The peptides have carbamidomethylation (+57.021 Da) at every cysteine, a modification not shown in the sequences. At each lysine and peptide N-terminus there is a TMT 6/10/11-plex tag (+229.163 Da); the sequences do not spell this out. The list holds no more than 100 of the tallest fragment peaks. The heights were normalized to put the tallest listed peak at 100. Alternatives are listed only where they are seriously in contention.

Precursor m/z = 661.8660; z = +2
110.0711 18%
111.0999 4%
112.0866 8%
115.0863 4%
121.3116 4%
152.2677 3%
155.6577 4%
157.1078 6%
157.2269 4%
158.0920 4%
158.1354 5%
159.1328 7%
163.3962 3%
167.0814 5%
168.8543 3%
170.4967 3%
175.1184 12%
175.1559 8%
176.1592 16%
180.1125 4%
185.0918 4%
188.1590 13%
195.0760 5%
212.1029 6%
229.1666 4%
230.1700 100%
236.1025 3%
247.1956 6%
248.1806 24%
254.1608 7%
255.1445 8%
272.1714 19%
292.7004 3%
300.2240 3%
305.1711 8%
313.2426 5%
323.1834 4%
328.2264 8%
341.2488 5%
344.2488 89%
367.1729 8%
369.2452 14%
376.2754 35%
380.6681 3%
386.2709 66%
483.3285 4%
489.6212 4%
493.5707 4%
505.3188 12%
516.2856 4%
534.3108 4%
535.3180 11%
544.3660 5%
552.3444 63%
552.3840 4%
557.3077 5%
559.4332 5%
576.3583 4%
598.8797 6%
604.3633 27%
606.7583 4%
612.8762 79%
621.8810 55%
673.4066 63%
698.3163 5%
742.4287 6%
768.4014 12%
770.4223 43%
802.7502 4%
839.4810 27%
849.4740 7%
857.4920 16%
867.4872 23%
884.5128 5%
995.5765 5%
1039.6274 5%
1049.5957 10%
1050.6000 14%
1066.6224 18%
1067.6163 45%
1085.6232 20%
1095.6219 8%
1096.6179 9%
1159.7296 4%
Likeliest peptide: RPS(ph)PAEK, probability 99%
Modifications: phosphorylation on S3; Elemental formula: C49[13C]8H98N13[15N]2O18P; Matched intensity: 39%; Cleavages seen: 6 of 6; Source protein: Echinoderm microtubule-associated protein-like 4 (EML4, Q9HC35); Species: Homo sapiens; Neutral mass: 1321.717 Da
Ion assignments: [(112.0866, "Imm-R-17"), (230.1700, "tag ion"), (376.2754, "y1"), (386.2709, "b1"), (483.3285, "b2"), (505.3188, "y2"), (552.3444, "b3-98"), (576.3583, "y3"), (612.8762, "prec-98^2"), (673.4066, "y4"), (742.4287, "y5-98"), (839.4810, "y6-98"), (849.4740, "b6-98")]

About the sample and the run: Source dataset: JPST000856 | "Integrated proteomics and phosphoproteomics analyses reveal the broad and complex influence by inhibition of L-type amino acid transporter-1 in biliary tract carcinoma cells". Material from Homo sapiens was analysed. Protein cleavage by trypsin. The peptides were measured on Q Exactive.